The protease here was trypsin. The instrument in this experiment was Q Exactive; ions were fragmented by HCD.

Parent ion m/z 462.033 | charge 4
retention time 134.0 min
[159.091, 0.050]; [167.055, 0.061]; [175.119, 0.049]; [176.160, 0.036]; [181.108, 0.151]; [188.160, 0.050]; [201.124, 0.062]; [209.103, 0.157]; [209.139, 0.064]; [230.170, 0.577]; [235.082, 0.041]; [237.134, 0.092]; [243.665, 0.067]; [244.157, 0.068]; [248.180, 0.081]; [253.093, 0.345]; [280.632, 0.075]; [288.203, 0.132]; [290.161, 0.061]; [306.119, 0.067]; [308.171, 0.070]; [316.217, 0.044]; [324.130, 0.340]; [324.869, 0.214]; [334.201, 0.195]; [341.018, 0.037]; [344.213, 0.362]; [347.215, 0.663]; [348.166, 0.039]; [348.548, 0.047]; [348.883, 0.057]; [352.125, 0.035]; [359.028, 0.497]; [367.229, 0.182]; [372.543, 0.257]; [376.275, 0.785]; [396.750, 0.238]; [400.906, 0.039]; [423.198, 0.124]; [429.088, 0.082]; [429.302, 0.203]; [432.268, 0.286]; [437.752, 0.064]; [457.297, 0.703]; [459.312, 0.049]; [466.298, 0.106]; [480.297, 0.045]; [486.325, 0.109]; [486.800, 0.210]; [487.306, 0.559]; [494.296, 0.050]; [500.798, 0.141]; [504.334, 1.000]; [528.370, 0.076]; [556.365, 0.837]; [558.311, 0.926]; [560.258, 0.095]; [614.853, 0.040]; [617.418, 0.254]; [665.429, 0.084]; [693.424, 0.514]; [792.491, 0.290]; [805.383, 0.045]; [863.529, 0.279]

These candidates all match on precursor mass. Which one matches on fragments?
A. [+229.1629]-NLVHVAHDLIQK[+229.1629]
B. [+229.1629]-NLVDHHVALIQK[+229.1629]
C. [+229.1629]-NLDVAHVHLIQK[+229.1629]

Option A.

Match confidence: 99%
Marked peaks:
376.275,y1
504.334,y2
617.418,y3
344.213,b1
457.297,b2
556.365,b3
693.424,b4
347.215,b4^2+
792.491,b5
396.750,b5^2+
863.529,b6
432.268,b6^2+
500.798,b7^2+
334.201,b7^3+
558.311,b8^2+
372.543,b8^3+
614.853,b9^2+
486.325,y2-H2O
487.306,y2-NH3
244.157,y2-NH3^2+
316.217,a1
429.302,a2
528.370,a3
665.429,a4
181.108,internal AH-CO
209.103,internal AH
209.139,internal VH-CO
237.134,internal VH
253.093,internal HD
308.171,internal HVA
324.130,internal AHD
423.198,internal VAHD
230.170,whole tag